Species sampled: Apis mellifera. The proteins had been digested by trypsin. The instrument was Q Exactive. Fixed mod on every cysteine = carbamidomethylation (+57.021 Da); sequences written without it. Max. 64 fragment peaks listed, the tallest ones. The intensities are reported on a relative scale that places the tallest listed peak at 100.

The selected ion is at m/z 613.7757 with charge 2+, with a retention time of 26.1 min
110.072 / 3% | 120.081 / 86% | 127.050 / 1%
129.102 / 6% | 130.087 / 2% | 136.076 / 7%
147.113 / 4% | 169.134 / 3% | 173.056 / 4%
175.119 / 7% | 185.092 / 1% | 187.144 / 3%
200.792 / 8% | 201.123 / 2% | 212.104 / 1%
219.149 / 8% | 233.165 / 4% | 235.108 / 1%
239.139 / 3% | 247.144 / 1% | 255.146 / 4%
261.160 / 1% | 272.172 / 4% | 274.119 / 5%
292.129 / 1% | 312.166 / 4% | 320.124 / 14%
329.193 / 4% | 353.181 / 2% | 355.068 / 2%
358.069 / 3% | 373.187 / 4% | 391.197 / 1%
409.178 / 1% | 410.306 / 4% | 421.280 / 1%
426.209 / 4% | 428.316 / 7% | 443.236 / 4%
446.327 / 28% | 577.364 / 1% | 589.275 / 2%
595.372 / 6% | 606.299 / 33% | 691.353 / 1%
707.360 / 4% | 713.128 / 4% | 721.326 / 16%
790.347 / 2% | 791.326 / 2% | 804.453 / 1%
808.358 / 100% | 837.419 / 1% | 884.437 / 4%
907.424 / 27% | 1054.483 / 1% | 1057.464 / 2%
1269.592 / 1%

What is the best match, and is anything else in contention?
GDFVSDYNGPR
Match probability: 99%

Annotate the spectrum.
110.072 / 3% n/a | 120.081 / 86% immonium F | 127.050 / 1% n/a
129.102 / 6% n/a | 130.087 / 2% n/a | 136.076 / 7% immonium Y
147.113 / 4% n/a | 169.134 / 3% n/a | 173.056 / 4% b2
175.119 / 7% y1 | 185.092 / 1% n/a | 187.144 / 3% n/a
200.792 / 8% n/a | 201.123 / 2% n/a | 212.104 / 1% n/a
219.149 / 8% internal FV-CO | 233.165 / 4% n/a | 235.108 / 1% n/a
239.139 / 3% n/a | 247.144 / 1% internal FV | 255.146 / 4% y2-NH3
261.160 / 1% n/a | 272.172 / 4% y2 | 274.119 / 5% n/a
292.129 / 1% a3 | 312.166 / 4% y3-NH3 | 320.124 / 14% b3
329.193 / 4% y3 | 353.181 / 2% n/a | 355.068 / 2% n/a
358.069 / 3% n/a | 373.187 / 4% n/a | 391.197 / 1% n/a
409.178 / 1% n/a | 410.306 / 4% n/a | 421.280 / 1% n/a
426.209 / 4% y4-NH3 | 428.316 / 7% n/a | 443.236 / 4% y4
446.327 / 28% n/a | 577.364 / 1% n/a | 589.275 / 2% y5-NH3
595.372 / 6% n/a | 606.299 / 33% y5 | 691.353 / 1% n/a
707.360 / 4% n/a | 713.128 / 4% n/a | 721.326 / 16% y6
790.347 / 2% y7-H2O | 791.326 / 2% y7-NH3 | 804.453 / 1% n/a
808.358 / 100% y7 | 837.419 / 1% n/a | 884.437 / 4% n/a
907.424 / 27% y8 | 1054.483 / 1% n/a | 1057.464 / 2% n/a
1269.592 / 1% n/a

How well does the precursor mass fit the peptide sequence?
Computed m/z 613.7755, giving +0.4 ppm error.

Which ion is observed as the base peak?
The ion observed at m/z 808.358 is y7. It represents the last 7 residues (SDYNGPR), charge 1+.